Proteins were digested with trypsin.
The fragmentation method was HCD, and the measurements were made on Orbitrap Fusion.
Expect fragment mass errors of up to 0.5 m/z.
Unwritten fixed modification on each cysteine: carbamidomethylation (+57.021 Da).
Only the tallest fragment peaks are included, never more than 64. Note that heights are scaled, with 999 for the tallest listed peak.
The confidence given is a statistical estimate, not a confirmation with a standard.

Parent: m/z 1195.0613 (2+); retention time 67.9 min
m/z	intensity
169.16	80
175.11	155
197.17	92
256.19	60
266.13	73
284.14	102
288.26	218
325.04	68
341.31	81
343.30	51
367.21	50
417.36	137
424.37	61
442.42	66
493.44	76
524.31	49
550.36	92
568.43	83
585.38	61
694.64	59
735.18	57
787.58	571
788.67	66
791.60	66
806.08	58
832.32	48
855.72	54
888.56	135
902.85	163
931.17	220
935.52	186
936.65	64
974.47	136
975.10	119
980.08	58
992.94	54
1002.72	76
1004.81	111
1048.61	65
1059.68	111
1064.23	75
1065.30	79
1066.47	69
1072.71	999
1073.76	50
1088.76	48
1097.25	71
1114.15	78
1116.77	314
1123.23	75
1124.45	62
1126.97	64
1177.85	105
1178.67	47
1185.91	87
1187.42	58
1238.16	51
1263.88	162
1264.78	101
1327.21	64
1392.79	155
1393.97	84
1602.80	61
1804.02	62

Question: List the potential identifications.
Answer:
1. GSTPVSGPENAEFGGNTPCLEIR (confidence 0.99)

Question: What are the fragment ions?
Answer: [(175.11, "y1"), (288.26, "y2"), (343.30, "b4"), (417.36, "y3"), (424.37, "b5-H2O"), (442.42, "b5"), (568.43, "b7-H2O"), (787.58, "y6"), (788.67, "y6 M+1"), (888.56, "y7"), (902.85, "y16^2"), (931.17, "y17^2"), (974.47, "y18^2"), (1002.72, "y8"), (1059.68, "y9"), (1072.71, "y20^2"), (1114.15, "y21-H2O^2"), (1116.77, "y10"), (1123.23, "y21^2"), (1185.91, "p-H2O^2"), (1263.88, "y11"), (1264.78, "y11 M+1"), (1392.79, "y12"), (1393.97, "y12 M+1"), (1602.80, "b17"), (1804.02, "y16")]

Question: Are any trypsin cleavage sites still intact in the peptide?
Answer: No.

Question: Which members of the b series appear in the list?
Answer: b4, b5 and b17.